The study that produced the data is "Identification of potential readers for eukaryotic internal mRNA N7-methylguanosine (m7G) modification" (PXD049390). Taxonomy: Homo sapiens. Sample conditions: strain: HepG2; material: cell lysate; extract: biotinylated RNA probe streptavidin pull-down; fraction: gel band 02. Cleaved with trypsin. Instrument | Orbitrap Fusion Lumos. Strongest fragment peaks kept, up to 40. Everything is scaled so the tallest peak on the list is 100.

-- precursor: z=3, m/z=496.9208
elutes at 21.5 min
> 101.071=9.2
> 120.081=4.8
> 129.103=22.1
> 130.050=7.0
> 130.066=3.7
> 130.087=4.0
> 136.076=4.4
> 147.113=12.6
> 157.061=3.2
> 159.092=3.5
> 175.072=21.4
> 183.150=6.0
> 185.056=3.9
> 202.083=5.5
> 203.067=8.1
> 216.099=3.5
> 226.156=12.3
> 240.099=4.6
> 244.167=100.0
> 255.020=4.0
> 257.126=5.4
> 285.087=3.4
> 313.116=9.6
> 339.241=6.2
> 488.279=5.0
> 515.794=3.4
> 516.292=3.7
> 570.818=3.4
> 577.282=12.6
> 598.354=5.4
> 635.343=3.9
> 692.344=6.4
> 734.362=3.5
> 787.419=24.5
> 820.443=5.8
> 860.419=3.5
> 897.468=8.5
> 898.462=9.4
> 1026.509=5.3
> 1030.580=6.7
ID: DSQQPIKFWDPK
Match probability: 0.99
Alternatives: -
Mods: none
Elemental formula: C69H101N17O20
Monoisotopic mass: 1487.7409 Da
Bond coverage: 6 of 11
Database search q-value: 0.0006
Observed mass: 1487.741 Da
Ion assignments: 101.071 [Imm-Q] | 120.081 [Imm-F] | 129.103 [y1-H2O] | 130.087 [y1-NH3] | 147.113 [y1] | 159.092 [Imm-W] | 175.072 [a2] | 185.056 [b2-H2O] | 203.067 [b2] | 216.099 [SQ internal] | 226.156 [y2-H2O] | 244.167 [y2] | 257.126 [QQ internal] | 313.116 [b3-H2O] | 339.241 [PIK internal] | 515.794 [y8(2+)] | 516.292 [y8(2+) isotope] | 570.818 [y9-H2O(2+)] | 577.282 [KFWD internal] | 635.343 [y10-NH3(2+)] | 692.344 [y5] | 787.419 [PIKFWD internal] | 820.443 [y6] | 1030.580 [y8]